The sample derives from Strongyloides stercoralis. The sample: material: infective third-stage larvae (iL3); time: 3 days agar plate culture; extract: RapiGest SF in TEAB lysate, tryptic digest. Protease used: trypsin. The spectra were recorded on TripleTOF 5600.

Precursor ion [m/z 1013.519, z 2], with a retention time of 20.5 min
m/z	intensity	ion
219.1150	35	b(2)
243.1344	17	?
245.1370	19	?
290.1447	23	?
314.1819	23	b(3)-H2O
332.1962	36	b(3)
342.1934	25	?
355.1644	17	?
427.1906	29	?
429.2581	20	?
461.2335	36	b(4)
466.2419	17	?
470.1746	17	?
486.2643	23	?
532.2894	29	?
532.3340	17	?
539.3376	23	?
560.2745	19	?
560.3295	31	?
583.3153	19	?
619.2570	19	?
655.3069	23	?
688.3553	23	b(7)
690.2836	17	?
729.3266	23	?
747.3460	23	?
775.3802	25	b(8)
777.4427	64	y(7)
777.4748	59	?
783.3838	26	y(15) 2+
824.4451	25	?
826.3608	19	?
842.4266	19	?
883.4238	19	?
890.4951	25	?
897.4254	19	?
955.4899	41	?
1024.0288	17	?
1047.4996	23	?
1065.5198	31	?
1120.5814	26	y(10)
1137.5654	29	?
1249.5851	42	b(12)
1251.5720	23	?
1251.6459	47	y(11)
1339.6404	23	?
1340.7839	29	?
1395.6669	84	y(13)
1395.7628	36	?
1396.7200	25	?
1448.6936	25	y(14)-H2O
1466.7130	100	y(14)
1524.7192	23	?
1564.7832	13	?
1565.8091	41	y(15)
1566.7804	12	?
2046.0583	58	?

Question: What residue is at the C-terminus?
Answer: Lysine, symbol K.

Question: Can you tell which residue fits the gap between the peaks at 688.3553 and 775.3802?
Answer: gap=87.0249; residue=serine (S); residue mass=87.0320

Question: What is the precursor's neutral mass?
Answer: Evaluating 2 × (m/z − 1.00728) gives 2025.023 Da.

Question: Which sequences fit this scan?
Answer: AFLEVAGSMDDIPFAITTK (high)

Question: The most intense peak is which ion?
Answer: m/z 1466.7130: y(14), the last 14 residues (AGSMDDIPFAITTK), charge 1+.

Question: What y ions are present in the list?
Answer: y7, y10, y11, y13, y14 and y15.